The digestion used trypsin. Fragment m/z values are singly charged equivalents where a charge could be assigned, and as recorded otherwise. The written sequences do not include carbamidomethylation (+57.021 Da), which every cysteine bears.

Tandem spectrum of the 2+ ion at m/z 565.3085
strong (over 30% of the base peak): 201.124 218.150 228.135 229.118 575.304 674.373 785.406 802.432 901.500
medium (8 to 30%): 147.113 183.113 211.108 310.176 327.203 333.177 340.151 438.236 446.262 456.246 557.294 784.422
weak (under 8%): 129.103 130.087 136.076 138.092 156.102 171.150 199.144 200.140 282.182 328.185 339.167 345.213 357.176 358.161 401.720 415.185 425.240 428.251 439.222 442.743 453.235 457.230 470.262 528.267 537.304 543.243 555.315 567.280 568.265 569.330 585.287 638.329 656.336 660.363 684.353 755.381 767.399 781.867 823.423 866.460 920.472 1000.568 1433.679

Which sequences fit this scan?
EVVQVEIDAK
Estimated probability: 0.99

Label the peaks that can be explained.
y1: 147.113
y2: 218.150
y3: 333.177
y4: 446.262
y5: 575.304
y6: 674.373
y7: 802.432
y7++: 401.720
y8: 901.500
y9: 1000.568
b2: 229.118
b3: 328.185
b4: 456.246
b5: 555.315
b6: 684.353
y1-H2O: 129.103
y1-NH3: 130.087
y2-H2O: 200.140
y4-H2O: 428.251
y5-H2O: 557.294
y7-H2O: 784.422
y7-NH3: 785.406
y8-NH3++: 442.743
b2-H2O: 211.108
b3-H2O: 310.176
b4-H2O: 438.236
b4-NH3: 439.222
b5-H2O: 537.304
a2: 201.124
int. VV-CO: 171.150
int. VV: 199.144
int. VQ: 228.135
int. VVQ: 327.203
int. QVE-H2O: 339.167
int. EID-H2O: 340.151
int. QVE: 357.176
int. EID: 358.161
int. VEID: 457.230
int. QVEI: 470.262

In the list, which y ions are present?
y1, y2, y3, y4, y5, y6, y7, y8 and y9.

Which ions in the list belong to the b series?
b2, b3, b4, b5 and b6.

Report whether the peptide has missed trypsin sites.
None were missed.